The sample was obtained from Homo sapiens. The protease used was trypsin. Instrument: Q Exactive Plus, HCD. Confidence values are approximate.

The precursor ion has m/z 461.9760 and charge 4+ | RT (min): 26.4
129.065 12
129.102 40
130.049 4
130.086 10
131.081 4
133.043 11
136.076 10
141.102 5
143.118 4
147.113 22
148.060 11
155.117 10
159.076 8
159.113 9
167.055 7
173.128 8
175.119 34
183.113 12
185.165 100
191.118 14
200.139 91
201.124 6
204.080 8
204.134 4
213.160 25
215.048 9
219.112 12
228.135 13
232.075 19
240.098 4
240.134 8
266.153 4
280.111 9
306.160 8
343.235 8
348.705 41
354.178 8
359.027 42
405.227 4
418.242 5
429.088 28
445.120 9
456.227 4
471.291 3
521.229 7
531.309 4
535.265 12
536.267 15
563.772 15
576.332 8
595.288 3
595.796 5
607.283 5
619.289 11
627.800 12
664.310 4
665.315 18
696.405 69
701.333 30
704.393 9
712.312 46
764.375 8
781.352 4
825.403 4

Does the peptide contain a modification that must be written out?
Yes; carbamidomethylation on C4.

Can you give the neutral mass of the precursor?
Neutral mass = 4 × (m/z − 1.00728) = 1843.875 Da.

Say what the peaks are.
y1+ +R	175.12
y4+ +AER	531.31
y4++	266.15
y9++	535.27
y10++ +G	563.77
y11++ +Q	627.80
y12++ +F	701.33
y13++ +C[Carbamidomethyl]	781.35
y13+++	521.23
b2+ +LV	213.16
y11-NH3++	619.29
a2+	185.17
imm(C(cam))	133.04

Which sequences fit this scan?
#1 LVAC[Carbamidomethyl]FQGQHGTDAERR [99%]